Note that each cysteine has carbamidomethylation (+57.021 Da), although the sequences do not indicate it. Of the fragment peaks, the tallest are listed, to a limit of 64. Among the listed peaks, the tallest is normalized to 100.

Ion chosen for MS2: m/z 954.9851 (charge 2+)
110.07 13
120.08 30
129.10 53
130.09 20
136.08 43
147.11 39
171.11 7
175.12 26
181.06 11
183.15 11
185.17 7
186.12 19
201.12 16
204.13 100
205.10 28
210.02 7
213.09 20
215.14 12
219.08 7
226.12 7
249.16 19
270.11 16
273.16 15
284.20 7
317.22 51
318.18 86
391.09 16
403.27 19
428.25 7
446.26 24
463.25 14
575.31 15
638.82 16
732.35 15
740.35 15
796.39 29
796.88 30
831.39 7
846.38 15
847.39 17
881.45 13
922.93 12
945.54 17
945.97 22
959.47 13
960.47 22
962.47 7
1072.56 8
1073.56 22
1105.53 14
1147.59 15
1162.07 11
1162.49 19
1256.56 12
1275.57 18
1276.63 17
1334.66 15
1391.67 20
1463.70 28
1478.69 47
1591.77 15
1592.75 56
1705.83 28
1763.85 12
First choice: FGLLSDESDRTLEEIGK (very high, 99%)
Monoisotopic mass: 1907.9476 Da; Share of listed intensity explained: 66%; Bond coverage: 13 of 16; Stretches of unproven order: S8-D9, R10-L12
Labelled peaks: 120.08 (imm(F)), 129.10 (y1-H2O), 130.09 (y1-NH3), 147.11 (y1), 171.11 (int. GL), 186.12 (y2-H2O), 201.12 (int. LS), 204.13 (y2), 205.10 (b2), 215.14 (int. TL), 284.20 (int. GLL), 317.22 (y3), 318.18 (b3), 428.25 (y4-H2O), 446.26 (y4), 575.31 (y5), 638.82 (y11++), 732.35 (b13++), 796.39 (y14++), 796.88 (b14++), 831.39 (b8-H2O), 881.45 (y16++), 945.54 (y8), 945.97 (prec-H2O++), 1147.59 (y10), 1276.63 (y11), 1334.66 (b12), 1391.67 (y12), 1463.70 (b13), 1478.69 (y13), 1591.77 (y14), 1592.75 (b14), 1705.83 (b15)

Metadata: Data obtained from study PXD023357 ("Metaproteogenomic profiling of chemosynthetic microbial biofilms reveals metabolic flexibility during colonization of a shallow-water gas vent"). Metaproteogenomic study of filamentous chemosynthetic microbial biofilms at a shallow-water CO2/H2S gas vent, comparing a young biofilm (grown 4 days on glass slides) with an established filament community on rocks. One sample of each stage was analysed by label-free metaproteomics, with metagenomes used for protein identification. Protease: trypsin.